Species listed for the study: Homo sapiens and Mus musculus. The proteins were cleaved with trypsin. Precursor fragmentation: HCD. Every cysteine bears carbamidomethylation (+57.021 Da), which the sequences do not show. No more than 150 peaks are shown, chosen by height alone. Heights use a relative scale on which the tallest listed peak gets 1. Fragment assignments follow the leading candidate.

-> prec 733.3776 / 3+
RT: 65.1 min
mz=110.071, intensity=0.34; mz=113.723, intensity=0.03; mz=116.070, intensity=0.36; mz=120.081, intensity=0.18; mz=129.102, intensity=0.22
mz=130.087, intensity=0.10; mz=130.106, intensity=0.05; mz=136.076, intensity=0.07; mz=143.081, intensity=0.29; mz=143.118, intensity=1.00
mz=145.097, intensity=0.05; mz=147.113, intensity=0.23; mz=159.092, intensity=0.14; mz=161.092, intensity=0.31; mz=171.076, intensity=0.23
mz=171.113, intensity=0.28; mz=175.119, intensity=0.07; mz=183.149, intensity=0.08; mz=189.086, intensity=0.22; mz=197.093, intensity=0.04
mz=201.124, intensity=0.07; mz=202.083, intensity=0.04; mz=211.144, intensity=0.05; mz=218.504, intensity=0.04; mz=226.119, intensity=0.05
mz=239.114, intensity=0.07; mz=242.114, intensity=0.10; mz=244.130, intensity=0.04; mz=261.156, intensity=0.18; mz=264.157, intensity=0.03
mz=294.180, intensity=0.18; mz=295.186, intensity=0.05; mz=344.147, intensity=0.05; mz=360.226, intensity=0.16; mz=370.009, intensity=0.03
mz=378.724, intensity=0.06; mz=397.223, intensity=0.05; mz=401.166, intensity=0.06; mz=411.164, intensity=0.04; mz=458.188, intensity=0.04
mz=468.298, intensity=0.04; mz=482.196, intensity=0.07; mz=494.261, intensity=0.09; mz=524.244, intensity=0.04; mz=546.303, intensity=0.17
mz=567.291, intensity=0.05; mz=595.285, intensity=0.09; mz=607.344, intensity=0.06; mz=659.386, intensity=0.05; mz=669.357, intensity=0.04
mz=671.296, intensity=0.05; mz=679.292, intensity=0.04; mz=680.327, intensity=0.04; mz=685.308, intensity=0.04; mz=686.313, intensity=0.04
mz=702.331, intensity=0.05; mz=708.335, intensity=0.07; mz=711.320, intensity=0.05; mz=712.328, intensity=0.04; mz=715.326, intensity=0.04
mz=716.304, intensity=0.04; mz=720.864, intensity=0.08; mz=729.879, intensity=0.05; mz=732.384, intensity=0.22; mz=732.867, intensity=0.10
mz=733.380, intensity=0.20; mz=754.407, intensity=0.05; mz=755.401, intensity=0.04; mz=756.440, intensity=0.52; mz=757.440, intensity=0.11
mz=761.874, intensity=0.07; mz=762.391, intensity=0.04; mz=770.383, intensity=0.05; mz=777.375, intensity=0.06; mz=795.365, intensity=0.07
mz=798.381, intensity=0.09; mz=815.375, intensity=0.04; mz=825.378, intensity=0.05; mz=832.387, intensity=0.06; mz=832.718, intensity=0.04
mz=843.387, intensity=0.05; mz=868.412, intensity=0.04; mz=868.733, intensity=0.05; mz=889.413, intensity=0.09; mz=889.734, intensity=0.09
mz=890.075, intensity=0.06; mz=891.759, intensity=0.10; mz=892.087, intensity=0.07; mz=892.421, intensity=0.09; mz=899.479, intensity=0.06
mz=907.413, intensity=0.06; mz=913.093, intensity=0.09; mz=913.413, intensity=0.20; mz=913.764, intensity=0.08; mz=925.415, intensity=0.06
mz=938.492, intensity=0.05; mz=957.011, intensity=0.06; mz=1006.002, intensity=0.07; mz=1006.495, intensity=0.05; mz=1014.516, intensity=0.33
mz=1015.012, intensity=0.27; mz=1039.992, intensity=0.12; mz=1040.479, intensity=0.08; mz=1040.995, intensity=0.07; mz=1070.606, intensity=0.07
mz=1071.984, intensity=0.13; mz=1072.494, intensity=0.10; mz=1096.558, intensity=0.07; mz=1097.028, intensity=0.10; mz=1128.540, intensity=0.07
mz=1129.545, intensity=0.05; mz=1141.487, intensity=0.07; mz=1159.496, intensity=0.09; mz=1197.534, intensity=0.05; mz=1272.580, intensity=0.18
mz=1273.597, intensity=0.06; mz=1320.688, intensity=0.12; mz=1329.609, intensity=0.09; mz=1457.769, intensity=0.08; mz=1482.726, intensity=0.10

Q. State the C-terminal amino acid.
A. Lysine [K].

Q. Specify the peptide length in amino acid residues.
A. 19 residues long.

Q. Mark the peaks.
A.
  110.071 immonium H
  129.102 y1-18
  130.087 y1-17
  130.106 y1-18 isotope
  136.076 immonium Y
  143.118 a2
  147.113 y1
  159.092 immonium W
  171.113 b2
  183.149 LP-28 internal
  202.083 SN internal
  211.144 LP internal
  244.130 y2-17
  261.156 y2
  344.147 DDL internal
  360.226 y3
  378.724 y6^2+
  397.223 PIW internal
  401.166 b4
  458.188 DDLN internal
  546.303 y4
  659.386 y5
  720.864 y12-17^2+
  733.380 precursor^3+
  756.440 y6
  757.440 y6 isotope
  761.874 b14-17^2+
  770.383 b14^2+
  899.479 y15^2+
  957.011 y16^2+
  1006.002 y17-17^2+
  1006.495 y17-17^2+ isotope
  1014.516 y17^2+
  1015.012 y17^2+ isotope
  1070.606 y9
  1128.540 b10
  1129.545 b10 isotope
  1197.534 b11-18
  1320.688 y11
  1329.609 b12
  1457.769 y12

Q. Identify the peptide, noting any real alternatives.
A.
* AVDDLNLHSYSNLPIWVNK | 99%